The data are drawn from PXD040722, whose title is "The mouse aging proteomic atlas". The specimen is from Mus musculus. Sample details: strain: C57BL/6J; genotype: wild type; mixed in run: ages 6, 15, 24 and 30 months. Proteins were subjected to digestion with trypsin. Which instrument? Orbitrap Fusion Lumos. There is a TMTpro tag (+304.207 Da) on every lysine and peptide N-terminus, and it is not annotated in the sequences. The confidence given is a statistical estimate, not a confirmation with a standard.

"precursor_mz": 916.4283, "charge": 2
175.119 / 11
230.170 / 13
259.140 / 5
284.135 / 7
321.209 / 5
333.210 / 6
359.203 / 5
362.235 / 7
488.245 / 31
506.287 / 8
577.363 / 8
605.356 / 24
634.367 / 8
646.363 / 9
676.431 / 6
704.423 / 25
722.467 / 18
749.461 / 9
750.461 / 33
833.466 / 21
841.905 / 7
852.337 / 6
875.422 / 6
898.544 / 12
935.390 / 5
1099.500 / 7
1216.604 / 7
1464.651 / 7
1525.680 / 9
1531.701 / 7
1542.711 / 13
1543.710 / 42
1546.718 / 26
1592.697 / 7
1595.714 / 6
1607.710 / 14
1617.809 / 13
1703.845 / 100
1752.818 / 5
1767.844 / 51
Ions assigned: y1 175.12, b1 362.24, b3 506.29, b4 605.36, b5 704.42, b6 833.47, y2-NH3 259.14, y3-CH4SO 359.20, y4-CH4SO 488.25, y8-CH4SO 935.39, b10-CH4SO 1216.60, a4 577.36, a5 676.43
Candidate peptides: {"GGSVVEM[Oxidation]QGDEM[Oxidation]TR": "99%"}
Modifications: oxidation on M7 and oxidation on M12
Theoretical neutral mass: 1830.8413 Da
Mass error: +0.4 ppm
Intensity explained: 27%
Bond coverage: 6 of 13
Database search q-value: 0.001
Taxon: Mus musculus
Precursor neutral mass: 1830.842 Da